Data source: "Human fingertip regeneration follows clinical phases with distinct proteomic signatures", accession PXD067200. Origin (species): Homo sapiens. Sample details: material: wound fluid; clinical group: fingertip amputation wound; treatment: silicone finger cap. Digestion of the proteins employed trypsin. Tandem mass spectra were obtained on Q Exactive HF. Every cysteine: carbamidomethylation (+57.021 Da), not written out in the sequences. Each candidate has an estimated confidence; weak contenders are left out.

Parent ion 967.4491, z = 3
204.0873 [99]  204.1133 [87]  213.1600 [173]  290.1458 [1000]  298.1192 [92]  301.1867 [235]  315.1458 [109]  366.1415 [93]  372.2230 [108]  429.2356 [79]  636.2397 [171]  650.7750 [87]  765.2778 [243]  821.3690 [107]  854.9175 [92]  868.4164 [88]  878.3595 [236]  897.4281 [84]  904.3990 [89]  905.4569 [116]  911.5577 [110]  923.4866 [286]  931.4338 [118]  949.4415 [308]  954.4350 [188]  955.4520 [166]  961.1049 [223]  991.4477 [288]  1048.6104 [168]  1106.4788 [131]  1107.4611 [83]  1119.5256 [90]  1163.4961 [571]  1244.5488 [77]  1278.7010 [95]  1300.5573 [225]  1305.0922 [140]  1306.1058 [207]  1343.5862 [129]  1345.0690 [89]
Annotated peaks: 290.1458 (y2 +DR), 636.2397 (y5 +CAD), 765.2778 (y6 +E), 878.3595 (y7 +L), 991.4477 (y8 +L), 1106.4788 (y9 +D), 1163.4961 (y10 +G), 1300.5573 (y11 +H), 650.7750 (y11^2+), 213.1600 (b2 +LV), 429.2356 (b4 +TD), 955.4520 (b16^2+), 1306.1058 (b22^2+)
Call: LVTDLTKVH[Oxidation]KECCHGDLLECADDR
Probability correct: 0.35